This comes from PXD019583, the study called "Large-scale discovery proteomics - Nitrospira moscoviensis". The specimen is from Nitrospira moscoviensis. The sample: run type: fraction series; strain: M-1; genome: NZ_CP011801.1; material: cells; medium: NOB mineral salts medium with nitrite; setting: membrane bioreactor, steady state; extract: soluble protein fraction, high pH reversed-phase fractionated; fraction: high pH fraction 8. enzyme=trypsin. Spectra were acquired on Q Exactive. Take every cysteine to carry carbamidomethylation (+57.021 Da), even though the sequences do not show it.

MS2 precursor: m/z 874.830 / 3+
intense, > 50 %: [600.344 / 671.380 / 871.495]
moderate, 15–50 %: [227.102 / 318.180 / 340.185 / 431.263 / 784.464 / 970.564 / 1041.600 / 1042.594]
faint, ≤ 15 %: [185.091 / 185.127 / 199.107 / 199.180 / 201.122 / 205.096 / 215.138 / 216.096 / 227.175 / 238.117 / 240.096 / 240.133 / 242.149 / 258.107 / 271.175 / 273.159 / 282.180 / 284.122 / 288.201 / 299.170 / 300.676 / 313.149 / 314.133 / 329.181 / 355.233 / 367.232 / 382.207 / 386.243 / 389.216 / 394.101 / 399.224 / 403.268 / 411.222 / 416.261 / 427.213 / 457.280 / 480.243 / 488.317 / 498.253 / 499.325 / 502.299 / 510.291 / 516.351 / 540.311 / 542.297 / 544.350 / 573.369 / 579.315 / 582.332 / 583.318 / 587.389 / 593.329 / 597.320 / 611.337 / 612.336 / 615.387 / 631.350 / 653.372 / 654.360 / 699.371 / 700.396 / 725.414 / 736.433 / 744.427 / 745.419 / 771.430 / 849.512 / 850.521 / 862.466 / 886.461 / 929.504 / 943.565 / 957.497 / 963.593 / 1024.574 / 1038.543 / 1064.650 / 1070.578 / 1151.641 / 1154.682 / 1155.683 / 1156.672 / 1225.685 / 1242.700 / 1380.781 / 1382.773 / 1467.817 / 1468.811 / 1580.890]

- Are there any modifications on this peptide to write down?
  No.

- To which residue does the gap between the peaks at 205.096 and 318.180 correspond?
  Difference 113.084, in line with leucine or isoleucine (L/I) (residue mass 113.084).

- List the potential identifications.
  GFLLLAEQGILSPELAVSLAPSAGLR
Match confidence: 99%
Could also be: none

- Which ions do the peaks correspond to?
    185.09 internal SP
  185.13 internal LA
  199.11 internal PE-CO
  199.18 internal LL-CO
  201.12 internal LS
  205.10 b2
  216.10 internal SAG
  227.10 internal PE
  227.18 internal LL
  240.10 internal EQ-H2O
  242.15 internal AGL
  258.11 internal EQ
  271.18 y2-NH3
  282.18 internal LAP
  288.20 y2
  299.17 internal QGI
  300.68 y6++
  313.15 internal PSAG
  314.13 internal SPE
  318.18 b3
  329.18 internal SAGL
  340.19 internal PEL
  403.27 a4
  411.22 internal PELA
  416.26 y4
  427.21 internal LSPE
  431.26 b4
  510.29 internal PELAV
  516.35 a5
  544.35 b5
  582.33 y6-H2O
  583.32 y6-NH3
  587.39 a6
  597.32 internal PELAVS
  600.34 y6
  615.39 b6
  653.37 y7-H2O
  654.36 y7-NH3
  671.38 y7
  744.43 b7
  784.46 y8
  871.50 y9
  929.50 b9
  970.56 y10
  1024.57 b10-H2O
  1041.60 y11
  1042.59 b10
  1154.68 y12
  1155.68 b11
  1225.69 b12-NH3
  1242.70 b12
  1380.78 y14
  1467.82 y15
  1468.81 b14
  1580.89 y16